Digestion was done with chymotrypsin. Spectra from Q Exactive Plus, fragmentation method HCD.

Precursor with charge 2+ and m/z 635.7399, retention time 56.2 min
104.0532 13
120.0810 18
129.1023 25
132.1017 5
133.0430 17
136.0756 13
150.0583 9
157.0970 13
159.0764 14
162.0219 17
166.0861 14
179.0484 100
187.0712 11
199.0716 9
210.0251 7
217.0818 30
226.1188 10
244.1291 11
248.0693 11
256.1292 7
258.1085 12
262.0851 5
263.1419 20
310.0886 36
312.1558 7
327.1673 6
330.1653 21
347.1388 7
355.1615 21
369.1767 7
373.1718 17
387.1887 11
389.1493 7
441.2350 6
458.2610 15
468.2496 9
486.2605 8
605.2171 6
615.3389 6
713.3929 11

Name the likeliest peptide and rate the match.
SC(cam)VEEVDAAMC(cam) [99%]

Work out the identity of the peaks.
m/z 179.0484: y1
m/z 310.0886: y2
m/z 133.0430: immonium C(cam)
m/z 104.0532: immonium M
m/z 258.1085: DAA internal
m/z 248.0693: b2
m/z 389.1493: C(cam)VE internal
m/z 347.1388: b3
m/z 605.2171: b5

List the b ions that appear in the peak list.
b2, b3 and b5.

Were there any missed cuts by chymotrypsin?
No missed sites.

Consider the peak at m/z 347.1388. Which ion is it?
For m/z 347.1388, the assignment is b3: the first 3 residues (SCV), charge 1+.

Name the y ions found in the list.
y1 and y2.